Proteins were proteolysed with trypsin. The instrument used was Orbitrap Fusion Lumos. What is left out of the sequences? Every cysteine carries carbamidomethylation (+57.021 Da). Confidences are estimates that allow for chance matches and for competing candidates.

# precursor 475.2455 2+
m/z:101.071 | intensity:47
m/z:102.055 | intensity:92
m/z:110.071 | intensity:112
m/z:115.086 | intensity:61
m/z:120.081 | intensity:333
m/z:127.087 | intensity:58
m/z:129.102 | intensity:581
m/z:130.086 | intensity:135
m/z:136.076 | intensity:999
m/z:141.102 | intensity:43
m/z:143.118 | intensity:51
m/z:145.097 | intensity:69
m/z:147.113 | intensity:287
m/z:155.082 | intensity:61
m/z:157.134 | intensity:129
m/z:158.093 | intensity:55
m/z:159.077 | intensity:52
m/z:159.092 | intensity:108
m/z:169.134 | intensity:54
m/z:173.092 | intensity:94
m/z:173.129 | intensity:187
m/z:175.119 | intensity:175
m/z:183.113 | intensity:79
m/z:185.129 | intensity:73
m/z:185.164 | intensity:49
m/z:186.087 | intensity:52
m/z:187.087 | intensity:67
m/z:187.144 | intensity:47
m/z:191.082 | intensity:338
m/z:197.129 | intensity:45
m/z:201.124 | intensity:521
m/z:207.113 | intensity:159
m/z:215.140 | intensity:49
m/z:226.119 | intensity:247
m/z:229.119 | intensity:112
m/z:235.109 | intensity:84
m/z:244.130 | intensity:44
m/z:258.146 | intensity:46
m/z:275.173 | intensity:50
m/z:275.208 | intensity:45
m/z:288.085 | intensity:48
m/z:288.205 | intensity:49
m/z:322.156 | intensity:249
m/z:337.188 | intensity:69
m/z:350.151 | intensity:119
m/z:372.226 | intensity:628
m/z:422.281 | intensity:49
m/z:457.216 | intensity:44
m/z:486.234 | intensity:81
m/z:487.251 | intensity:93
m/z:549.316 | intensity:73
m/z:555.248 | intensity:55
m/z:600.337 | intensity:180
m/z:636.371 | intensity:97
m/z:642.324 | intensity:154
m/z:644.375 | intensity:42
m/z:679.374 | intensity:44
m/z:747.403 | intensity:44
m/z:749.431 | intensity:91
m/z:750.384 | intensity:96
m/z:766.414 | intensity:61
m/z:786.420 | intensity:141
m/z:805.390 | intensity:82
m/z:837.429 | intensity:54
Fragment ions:
ion	m/z
y1	147.11
y2	275.17
y3	372.23
y4	487.25
y4 2+	244.13
y5	600.34
y6	786.42
b2	350.15
y1-H2O	129.10
y1-NH3	130.09
y2-NH3	258.15
a2	322.16
Q immonium	101.07
Y immonium	136.08
W immonium	159.09
Putative IDs: {"YWLDPQK": 0.99}
Modifications: none
Elemental formula: C46H64N10O12
Calculated monoisotopic mass: 948.4705 Da
Precursor error: +6.2 ppm
Matched intensity: 43%
Precursor neutral mass: 948.476 Da